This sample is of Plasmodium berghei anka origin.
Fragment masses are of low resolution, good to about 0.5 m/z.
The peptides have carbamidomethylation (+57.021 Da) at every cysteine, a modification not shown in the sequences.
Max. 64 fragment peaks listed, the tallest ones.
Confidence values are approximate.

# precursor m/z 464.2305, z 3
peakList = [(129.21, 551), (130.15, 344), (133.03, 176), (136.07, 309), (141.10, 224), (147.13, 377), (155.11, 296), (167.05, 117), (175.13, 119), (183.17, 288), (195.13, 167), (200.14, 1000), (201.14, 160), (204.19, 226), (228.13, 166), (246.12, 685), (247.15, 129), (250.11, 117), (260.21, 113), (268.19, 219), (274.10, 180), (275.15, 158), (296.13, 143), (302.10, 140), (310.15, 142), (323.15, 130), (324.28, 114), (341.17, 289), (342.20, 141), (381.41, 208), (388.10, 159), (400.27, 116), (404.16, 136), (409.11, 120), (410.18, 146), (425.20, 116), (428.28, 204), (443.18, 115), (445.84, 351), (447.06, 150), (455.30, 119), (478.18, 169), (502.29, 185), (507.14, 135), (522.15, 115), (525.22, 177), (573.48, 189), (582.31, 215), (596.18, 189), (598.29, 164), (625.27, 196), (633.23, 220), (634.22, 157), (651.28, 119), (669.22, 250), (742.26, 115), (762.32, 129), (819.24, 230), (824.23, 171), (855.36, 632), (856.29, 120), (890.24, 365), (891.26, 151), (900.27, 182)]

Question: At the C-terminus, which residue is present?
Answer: The residue is lysine (K).

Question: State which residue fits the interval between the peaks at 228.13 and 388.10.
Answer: The match is cysteine (C) with carbamidomethylation: gap 159.97, residue mass 160.03.

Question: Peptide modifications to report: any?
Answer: No, none.

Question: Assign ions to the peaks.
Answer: 129.21 -> y1-H2O; 147.13 -> y1; 200.14 -> a2; 204.19 -> y2; 228.13 -> b2; 323.15 -> y3-H2O; 341.17 -> y3; 388.10 -> b3; 410.18 -> y7++; 445.84 -> y8++; 478.18 -> y4; 502.29 -> y9++; 582.31 -> y10++; 625.27 -> y5; 762.32 -> y6; 819.24 -> y7; 890.24 -> y8; 891.26 -> y8 13C

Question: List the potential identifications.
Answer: {"NICIAGHFHHGK": "secure, 99%"}

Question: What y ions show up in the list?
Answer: y1, y2, y3, y4, y5, y6, y7, y8, y9 and y10.